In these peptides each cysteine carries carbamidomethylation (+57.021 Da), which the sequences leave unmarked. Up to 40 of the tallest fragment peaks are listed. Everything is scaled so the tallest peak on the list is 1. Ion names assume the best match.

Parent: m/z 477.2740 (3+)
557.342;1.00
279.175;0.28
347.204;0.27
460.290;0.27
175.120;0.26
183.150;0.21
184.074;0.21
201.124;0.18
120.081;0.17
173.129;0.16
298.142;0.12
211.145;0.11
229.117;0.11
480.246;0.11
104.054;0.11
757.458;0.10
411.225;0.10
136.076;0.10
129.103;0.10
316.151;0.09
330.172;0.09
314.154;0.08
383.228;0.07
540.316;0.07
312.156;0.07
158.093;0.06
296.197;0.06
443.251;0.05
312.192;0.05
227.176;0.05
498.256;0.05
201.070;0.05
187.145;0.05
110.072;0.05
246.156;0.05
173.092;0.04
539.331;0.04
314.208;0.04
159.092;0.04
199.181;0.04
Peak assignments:
y1: 175.120
y2: 246.156
y3: 347.204
y4: 460.290
y5: 557.342
y5 2+: 279.175
y7: 757.458
b2: 229.117
b3: 316.151
y1-NH3: 158.093
y5-H2O: 539.331
y5-NH3: 540.316
b3-H2O: 298.142
b4-H2O: 411.225
a2: 201.124
internal-TA: 173.092
internal-LP-CO: 183.150
internal-IL-CO: 199.181
internal-LP: 211.145
internal-IL: 227.176
internal-SIL-H2O: 296.197
internal-PLT: 312.192
internal-SIL: 314.208
internal-PLTA: 383.228
internal-ESIL: 443.251
immonium M: 104.054
Suggested sequence: VESILMSLPLTAR
How sure: high, 99%
Formula: C63H112N16O19S
Precursor mass error: -0.6 ppm
Matched intensity: 75%
Backbone bonds with an ion: 8 of 12
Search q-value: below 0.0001
From protein: coproporphyrinogen oxidase (NCU01546, F5H9D4)
Species: Neurospora crassa
Precursor neutral mass: 1428.800 Da
Order not fixed by the main ion series: V1-E2, I4-M6, S7-L8

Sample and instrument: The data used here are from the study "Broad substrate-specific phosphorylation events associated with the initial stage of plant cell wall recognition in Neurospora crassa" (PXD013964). Species sampled: Neurospora crassa. Protease for the digest: trypsin. The data come from Q Exactive.